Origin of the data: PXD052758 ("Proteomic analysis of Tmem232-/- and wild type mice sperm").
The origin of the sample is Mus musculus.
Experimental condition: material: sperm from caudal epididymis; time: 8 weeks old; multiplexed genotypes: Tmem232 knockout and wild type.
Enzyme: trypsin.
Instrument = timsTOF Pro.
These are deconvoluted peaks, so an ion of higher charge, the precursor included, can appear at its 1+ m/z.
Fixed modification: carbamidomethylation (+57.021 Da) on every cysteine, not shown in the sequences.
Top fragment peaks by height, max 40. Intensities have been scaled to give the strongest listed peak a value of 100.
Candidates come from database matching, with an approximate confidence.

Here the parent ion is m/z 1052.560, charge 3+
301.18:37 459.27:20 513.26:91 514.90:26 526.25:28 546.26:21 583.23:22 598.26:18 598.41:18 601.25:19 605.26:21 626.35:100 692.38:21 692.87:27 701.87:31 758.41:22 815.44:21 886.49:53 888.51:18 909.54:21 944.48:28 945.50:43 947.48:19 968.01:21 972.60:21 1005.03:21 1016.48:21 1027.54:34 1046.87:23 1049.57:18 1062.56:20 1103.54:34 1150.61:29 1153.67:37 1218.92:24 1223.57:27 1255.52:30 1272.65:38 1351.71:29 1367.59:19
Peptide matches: {"VEDLSSTVLMLTLLTGNFATYFIIPDPGK": "probable, 90%"}
Elemental formula: C146H231N31O44S; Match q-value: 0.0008; Organism: Mus musculus; Measured neutral mass: 3154.658 Da; Order not fixed by the main ion series: V1-L9, M10-A19, F22-I23, P25-D26, P27-K29
Matched peaks: {"y3": 301.18, "y5": 513.26, "b5-H2O": 526.25, "y6": 626.35, "y8": 886.49, "b9": 944.48, "prec-NH3(3+)": 1046.87, "y9": 1049.57, "y10": 1150.61, "y12-NH3": 1351.71}